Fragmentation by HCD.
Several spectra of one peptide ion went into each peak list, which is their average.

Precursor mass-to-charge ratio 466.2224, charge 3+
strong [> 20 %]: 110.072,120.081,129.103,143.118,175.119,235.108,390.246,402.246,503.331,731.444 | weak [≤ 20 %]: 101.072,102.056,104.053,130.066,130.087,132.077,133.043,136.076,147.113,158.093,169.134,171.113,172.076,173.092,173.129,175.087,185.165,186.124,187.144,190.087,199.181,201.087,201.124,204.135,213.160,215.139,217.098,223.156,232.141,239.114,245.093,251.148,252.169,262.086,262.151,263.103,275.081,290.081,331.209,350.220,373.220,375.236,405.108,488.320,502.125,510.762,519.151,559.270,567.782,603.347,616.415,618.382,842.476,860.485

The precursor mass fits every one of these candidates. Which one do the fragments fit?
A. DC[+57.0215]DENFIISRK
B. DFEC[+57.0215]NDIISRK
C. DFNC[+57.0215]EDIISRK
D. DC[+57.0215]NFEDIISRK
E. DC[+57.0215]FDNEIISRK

Choice C (DFNC[+57.0215]EDIISRK).

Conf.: 99%
Explained peaks:
a2: 235.11
F immonium: 120.08
y4: 503.33
y3: 390.25
y6: 731.44
y1-H2O: 129.10
y7: 860.49
y5: 616.42
y8 2+: 510.76
y9 2+: 567.78
internal NC[+57.0215]: 275.08
y1: 147.11
internal C[+57.0215]ED: 405.11
y9-NH3 2+: 559.27
internal IS: 201.12
y1-NH3: 130.09
b2: 263.10
E immonium: 102.06
y3-NH3: 373.22
C(cam) immonium: 133.04
internal IS-CO: 173.13
internal NC[+57.0215]ED: 519.15
internal C[+57.0215]E: 290.08
b2-H2O: 245.09
y7-H2O: 842.48
internal C[+57.0215]E-CO: 262.09
y4 2+: 252.17